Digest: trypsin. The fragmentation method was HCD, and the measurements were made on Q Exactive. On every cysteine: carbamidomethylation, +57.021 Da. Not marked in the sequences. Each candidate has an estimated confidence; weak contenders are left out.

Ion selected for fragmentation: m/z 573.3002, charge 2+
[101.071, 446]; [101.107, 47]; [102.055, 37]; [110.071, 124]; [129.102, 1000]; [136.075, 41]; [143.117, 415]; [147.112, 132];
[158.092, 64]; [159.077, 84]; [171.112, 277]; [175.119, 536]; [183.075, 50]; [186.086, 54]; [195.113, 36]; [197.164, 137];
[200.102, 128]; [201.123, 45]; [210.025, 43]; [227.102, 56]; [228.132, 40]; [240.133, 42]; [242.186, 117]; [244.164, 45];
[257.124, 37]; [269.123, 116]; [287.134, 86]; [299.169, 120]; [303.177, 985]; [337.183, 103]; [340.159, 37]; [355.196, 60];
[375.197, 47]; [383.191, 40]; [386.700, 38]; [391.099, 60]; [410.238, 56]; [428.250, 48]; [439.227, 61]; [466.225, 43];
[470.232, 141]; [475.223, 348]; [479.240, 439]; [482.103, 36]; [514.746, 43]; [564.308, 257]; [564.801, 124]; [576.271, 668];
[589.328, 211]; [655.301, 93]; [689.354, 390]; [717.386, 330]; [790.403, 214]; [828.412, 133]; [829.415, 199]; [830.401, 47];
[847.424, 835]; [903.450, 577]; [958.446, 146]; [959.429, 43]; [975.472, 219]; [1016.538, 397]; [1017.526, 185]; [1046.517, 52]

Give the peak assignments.
175.12 is y1 +R; 303.18 is y2 +Q; 475.22 is y4 +GD; 576.27 is y5 +T; 689.35 is y6 +I; 790.40 is y7 +T; 847.42 is y8 +G; 975.47 is y9 +Q; 1046.52 is y10 +A; 171.11 is b2 +VA; 299.17 is b3 +Q; 158.09 is y1-NH3; 386.70 is y7-H2O²⁺; 829.42 is y8-H2O; 830.40 is y8-NH3; 958.45 is y9-NH3; 479.24 is y9-H2O²⁺; 439.23 is b5-H2O; 143.12 is a2; 159.08 is int. GT; 186.09 is int. QG; 200.10 is int. AQ; 257.12 is int. AQG; 269.12 is int. QGT-H2O; 287.13 is int. QGT; 101.07 is imm(Q)

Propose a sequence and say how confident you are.
VAQGTITGDQR
Reliability: near certain, 99%
Not ruled out: n/a

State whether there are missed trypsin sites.
The peptide contains none.

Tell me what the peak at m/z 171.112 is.
m/z 171.112 is assigned as b2, that is, the first 2 residues (VA), charge 1+.

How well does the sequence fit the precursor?
Theory gives m/z 573.2991; the error is then +1.9 ppm.

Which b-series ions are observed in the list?
b2 and b3.